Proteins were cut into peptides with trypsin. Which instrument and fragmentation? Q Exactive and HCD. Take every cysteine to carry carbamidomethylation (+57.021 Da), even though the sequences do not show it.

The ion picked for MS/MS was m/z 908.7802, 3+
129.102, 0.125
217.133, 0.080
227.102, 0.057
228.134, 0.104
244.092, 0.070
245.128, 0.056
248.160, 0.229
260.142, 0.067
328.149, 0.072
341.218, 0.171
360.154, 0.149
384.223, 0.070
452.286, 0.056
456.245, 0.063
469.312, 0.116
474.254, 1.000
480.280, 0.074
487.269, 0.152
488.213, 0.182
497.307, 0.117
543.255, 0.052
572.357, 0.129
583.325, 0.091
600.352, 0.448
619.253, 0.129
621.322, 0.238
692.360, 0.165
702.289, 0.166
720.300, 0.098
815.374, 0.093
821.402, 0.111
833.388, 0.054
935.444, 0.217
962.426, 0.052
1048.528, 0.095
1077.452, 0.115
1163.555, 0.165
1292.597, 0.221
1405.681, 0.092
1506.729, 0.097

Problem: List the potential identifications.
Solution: MKNLIPFDQMTIEDLNEAFPETK - almost certain

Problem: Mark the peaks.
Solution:
y1-H2O: 129.102
int. PF-CO: 217.133
int. PE: 227.102
int. NL: 228.134
int. DQ: 244.092
int. PF: 245.128
y2: 248.160
b2: 260.142
int. PET: 328.149
int. NLI: 341.218
int. PFD: 360.154
y4-H2O: 456.245
int. KNLI: 469.312
y4: 474.254
b4: 487.269
int. PFDQ: 488.213
a5: 572.357
b5-NH3: 583.325
b5: 600.352
int. PFDQM: 619.253
y5: 621.322
y6: 692.360
int. PFDQMT: 720.300
y7: 821.402
y8: 935.444
y9: 1048.528
y10: 1163.555
y11: 1292.597
y12: 1405.681
y13: 1506.729

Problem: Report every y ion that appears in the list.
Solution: y2, y4, y5, y6, y7, y8, y9, y10, y11, y12 and y13.

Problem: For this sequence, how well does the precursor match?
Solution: The computed m/z is 908.7802; the error is therefore 0.0 ppm.

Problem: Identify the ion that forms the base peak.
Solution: Peak at m/z 474.254, assigned y4: the last 4 residues (PETK), charge 1+.